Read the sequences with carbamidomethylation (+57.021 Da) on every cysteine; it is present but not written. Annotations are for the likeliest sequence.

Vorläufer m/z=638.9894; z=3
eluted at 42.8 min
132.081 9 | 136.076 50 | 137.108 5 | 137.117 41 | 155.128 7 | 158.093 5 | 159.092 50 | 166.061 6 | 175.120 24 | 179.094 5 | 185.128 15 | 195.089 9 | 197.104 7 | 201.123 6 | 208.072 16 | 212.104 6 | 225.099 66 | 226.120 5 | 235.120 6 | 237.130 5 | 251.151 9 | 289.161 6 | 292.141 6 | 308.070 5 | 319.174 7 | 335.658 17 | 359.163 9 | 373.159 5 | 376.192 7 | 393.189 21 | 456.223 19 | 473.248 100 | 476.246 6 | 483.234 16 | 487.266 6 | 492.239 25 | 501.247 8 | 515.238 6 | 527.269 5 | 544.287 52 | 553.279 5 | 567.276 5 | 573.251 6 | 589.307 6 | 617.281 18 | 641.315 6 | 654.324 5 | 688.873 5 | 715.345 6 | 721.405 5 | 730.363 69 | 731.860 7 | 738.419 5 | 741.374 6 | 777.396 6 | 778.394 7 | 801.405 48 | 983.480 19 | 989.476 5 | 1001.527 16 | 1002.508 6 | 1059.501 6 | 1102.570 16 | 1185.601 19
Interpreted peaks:
| m/z | ion |
|---|---|
| 175.120 | y1 |
| 289.161 | y3 |
| 376.192 | y4 |
| 473.248 | y5 |
| 237.130 | y5++ |
| 544.287 | y6 |
| 730.363 | y7 |
| 801.405 | y8 |
| 1001.527 | y10 |
| 1102.570 | y11 |
| 225.099 | b2 |
| 617.281 | b6 |
| 501.247 | b10++ |
| 1185.601 | b12 |
| 158.093 | y1-NH3 |
| 359.163 | y4-NH3 |
| 456.223 | y5-NH3 |
| 983.480 | b10-H2O |
| 492.239 | b10-H2O++ |
| 197.104 | a2 |
| 185.128 | LA internal |
| 195.089 | GH internal |
| 201.123 | VT internal |
| 235.120 | HP internal |
| 292.141 | HPG internal |
| 393.189 | PGHT internal |
| 589.307 | PGHTPV internal |
| 159.092 | immonium W |
Top candidate: SHPGHTPVTSLAWAPSGGR [firm]
PTMs: none
Mass error: -1.7 ppm
Matched intensity: 67%
Bonds covered: 12 of 18
From protein: Aladin (AAAS, Q9NRG9)
Residues the ladder does not order: S1-H2, P3-T6, P7-V8

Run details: The biological source of the sample is Homo sapiens. Conditions of this sample: material: cultured colon cancer cells; method: Q Exactive LC-MS/MS. Ion dissociation was performed by HCD.